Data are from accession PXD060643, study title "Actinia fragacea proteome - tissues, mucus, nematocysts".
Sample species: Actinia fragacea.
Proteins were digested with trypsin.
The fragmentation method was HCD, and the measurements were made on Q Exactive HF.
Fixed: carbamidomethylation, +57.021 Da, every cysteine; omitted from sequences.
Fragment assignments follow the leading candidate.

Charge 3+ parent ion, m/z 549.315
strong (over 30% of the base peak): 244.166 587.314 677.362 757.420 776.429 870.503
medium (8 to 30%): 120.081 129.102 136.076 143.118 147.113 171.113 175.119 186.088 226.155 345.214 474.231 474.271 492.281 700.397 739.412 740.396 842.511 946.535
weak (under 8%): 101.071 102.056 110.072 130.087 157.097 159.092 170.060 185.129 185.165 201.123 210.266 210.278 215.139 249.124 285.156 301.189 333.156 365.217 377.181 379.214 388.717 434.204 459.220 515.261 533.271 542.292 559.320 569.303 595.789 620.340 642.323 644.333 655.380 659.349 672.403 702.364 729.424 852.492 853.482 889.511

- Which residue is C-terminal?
  K (lysine).

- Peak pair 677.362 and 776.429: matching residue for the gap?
  The residue matching the gap of 99.067 is valine (V), residue mass 99.068.

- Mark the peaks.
  y1 +K: 147.113
y2 +P: 244.166
y3 +T: 345.214
y4 +F: 492.281
y5 +Q: 620.340
y6 +G: 677.362
y7 +V: 776.429
y7(2+): 388.717
y8 +L: 889.511
y9 +G: 946.535
b5: 474.231
b6 +L: 587.314
b7 +L: 700.397
b8 +G: 757.420
b8(2+): 379.214
b9 +L: 870.503
y1-H2O: 129.102
y1-NH3: 130.087
y2-H2O: 226.155
y4-H2O: 474.271
y6-H2O: 659.349
b6-H2O: 569.303
b6-H2O(2+): 285.156
b8-H2O: 739.412
b8-NH3: 740.396
b9-H2O: 852.492
b9-NH3: 853.482
a6: 559.320
a7: 672.403
a8: 729.424
a9: 842.511
int(GL-CO): 143.118
int(VG): 157.097
int(GL): 171.113
int(GQ): 186.088
int(FT): 249.124
int(GQF): 333.156
int(QFT): 377.181
int(GQFT): 434.204
immonium Q: 101.071
immonium F: 120.081

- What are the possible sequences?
  KSNSGLLGLVGQFTPK
Estimated probability: 99%

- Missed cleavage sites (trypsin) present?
  Missed cleavages: 1; C-terminal to K1.

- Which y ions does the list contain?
  y1, y2, y3, y4, y5, y6, y7, y8 and y9.